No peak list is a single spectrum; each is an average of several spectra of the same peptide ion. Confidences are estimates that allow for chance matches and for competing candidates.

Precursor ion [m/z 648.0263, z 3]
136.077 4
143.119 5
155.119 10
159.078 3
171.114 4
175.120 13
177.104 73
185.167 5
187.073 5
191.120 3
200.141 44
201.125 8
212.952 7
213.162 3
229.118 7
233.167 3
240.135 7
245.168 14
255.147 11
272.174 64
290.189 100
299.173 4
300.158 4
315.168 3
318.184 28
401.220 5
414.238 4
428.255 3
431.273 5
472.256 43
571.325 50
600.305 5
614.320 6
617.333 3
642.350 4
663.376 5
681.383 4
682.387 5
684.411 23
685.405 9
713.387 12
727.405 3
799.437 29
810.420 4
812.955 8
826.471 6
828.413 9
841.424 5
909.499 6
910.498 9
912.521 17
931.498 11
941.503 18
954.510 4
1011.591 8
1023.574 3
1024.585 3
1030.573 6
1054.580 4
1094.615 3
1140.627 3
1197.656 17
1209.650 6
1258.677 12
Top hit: [Carbamidomethyl]-FILGEKGEVLDIVAEPR
Match confidence: secure
Competing matches: none
Molecular formula: C88H144N22O27
Monoisotopic mass: 1941.0571 Da
Share of listed intensity explained: 74%
Bonds covered: 14 of 16
Protein's organism: Escherichia coli
Stretches of unproven order: F1-I2, G4-E5
Marked peaks: 175.120 is y(1) +R, 272.174 is y(2) +P, 401.220 is y(3) +E, 472.256 is y(4) +A, 571.325 is y(5) +V, 684.411 is y(6) +I, 799.437 is y(7) +D, 912.521 is y(8) +L, 1011.591 is y(9) +V, 1140.627 is y(10) +E, 1197.656 is y(11) +G, 663.376 is y(12)++ +K, 812.955 is y(15)++ +LGE, 318.184 is b(2) +[Carbamidomethyl]-FI, 431.273 is b(3) +L, 617.333 is b(5) +GE, 931.498 is b(8) +KGE, 1030.573 is b(9) +V, 1258.677 is b(11) +LD, 255.147 is y(2)-NH3, 177.104 is a(1), 290.189 is a(2), 642.350 is precursor-NH3+++, 143.119 is LG-CO internal, 159.078 is GE-CO internal, 171.114 is LG internal, 185.167 is VL-CO internal, 187.073 is GE internal, 201.125 is EV-CO internal, 213.162 is VL internal, 229.118 is EV internal, 300.158 is LGE internal, 315.168 is GEK internal, 414.238 is KGEV internal, 428.255 is LGEK internal, 685.405 is y(6) isotope

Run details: The sample material stems from Escherichia coli. Fragmentation type: HCD.